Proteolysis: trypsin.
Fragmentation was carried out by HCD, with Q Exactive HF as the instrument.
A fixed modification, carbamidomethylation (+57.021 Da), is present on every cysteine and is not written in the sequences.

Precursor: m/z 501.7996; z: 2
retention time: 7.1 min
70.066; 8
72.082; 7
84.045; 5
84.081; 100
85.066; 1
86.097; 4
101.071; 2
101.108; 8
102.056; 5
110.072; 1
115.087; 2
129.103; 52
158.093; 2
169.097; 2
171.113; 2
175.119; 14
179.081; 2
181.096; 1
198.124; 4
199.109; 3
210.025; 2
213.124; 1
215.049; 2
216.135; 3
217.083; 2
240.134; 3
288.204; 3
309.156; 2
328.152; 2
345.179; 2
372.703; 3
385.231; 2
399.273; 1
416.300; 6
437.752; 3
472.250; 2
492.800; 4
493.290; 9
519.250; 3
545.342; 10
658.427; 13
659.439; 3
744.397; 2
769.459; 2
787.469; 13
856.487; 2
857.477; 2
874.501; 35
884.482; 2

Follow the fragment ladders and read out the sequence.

From precursor m/z 501.7996 and charge 2+, the neutral mass comes to 1001.585 Da.

y series, reading in from the C-terminus, initial value water plus a proton (19.018):
y1 175.119: +156.101 = R
y2 288.204: +113.085 = L/I
y3 416.300: +128.096 = K
y4 545.342: +129.042 = E
y5 658.427: +113.085 = L/I
y6 787.469: +129.042 = E
y7 874.501: +87.032 = S
What remains between the final y ion and the whole peptide (MH+)? 128.09 = K

The b series is read from the N-terminus and starts from a proton (1.007):
b2 216.135: +215.128 = possibly K + S (order not shown)
b3 345.179: +129.044 = E

The matched peptide reads KSEIEKLR and has a calculated mass of 1001.587 Da. The steps do not tell L from I, so the letters chosen there are not shown by the ladders.

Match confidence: 99%
Explained peaks: imm E-H2O = 84.045, imm K-NH3 = 84.081, imm L/I = 86.097, a1 = 101.108, imm E = 102.056, y1-NH3 = 158.093, y1 = 175.119, b2-H2O = 198.124, b2-NH3 = 199.109, b2 = 216.135, int. SE = 217.083, y2 = 288.204, b3-NH3 = 328.152, b3 = 345.179, y6-H2O^2 = 385.231, y3-NH3 = 399.273, y3 = 416.300, y7^2 = 437.752, prec-H2O^2 = 492.800, prec-NH3^2 = 493.290, y4 = 545.342, y5 = 658.427, y6-H2O = 769.459, y6 = 787.469, y7-H2O = 856.487, y7-NH3 = 857.477, y7 = 874.501